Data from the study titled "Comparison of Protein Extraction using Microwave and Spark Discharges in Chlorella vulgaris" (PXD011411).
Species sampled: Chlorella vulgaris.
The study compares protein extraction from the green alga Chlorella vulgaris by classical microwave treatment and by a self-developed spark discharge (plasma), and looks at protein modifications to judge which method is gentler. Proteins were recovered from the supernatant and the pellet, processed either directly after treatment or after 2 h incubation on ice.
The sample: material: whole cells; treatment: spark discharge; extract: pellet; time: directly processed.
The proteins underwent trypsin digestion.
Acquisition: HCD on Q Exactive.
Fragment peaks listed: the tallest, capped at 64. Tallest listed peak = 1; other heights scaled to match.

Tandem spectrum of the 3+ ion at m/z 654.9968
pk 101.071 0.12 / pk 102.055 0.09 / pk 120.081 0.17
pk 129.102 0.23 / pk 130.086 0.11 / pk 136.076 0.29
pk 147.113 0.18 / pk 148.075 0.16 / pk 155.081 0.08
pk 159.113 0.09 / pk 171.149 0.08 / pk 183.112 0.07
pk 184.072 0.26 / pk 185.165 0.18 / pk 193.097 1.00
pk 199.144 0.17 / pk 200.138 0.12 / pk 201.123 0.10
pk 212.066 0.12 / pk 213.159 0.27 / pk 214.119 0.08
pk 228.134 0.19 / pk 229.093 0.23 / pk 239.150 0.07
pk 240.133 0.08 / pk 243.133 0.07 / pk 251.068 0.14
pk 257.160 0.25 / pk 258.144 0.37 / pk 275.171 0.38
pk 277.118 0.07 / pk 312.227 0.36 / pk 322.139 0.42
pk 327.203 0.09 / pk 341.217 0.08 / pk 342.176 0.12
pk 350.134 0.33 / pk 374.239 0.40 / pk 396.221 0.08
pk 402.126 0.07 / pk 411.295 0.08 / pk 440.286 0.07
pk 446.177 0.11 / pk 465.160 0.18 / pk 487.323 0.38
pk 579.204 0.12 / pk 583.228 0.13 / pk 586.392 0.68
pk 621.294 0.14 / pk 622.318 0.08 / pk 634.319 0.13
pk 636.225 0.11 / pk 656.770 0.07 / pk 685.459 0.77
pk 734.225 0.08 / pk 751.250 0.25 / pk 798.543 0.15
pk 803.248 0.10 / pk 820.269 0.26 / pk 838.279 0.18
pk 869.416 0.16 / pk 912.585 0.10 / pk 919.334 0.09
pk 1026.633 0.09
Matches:
- [Carbamidomethyl]-YEDNGDSVNNLVVLVQK | likely
- YE[Carbamidomethyl]DNGDSVNNLVVLVQK | long shot
Measured neutral mass: 1961.969 Da
What each peak is under the best match: 193.10 a1, 685.46 y6, 586.39 y5, 322.14 a2, 374.24 y3, 275.17 y2, 487.32 y4, 258.14 y2-NH3, 312.23 internal-LVV, 350.13 b2, 136.08 Y immonium, 213.16 internal-LV, 820.27 b7-H2O, 751.25 b6, 257.16 y2-H2O, 229.09 internal-NN, 129.10 y1-H2O, 228.13 internal-NL, 465.16 b3, 147.11 y1, 185.17 internal-LV-CO, 838.28 b7, 199.14 internal-VV, 798.54 y7, 200.14 internal-NL-CO, 342.18 internal-NNL, 101.07 Q immonium, 579.20 b4, 636.23 b5, 130.09 y1-NH3, 912.59 y8, 1026.63 y9, 327.20 internal-NLV, 919.33 b8-H2O, 102.06 E immonium, 341.22 internal-LVQ, 734.23 b6-NH3, 214.12 internal-VN, 171.15 internal-VV-CO, 411.30 internal-VVLV, 402.13 internal-DNGD, 440.29 internal-VLVQ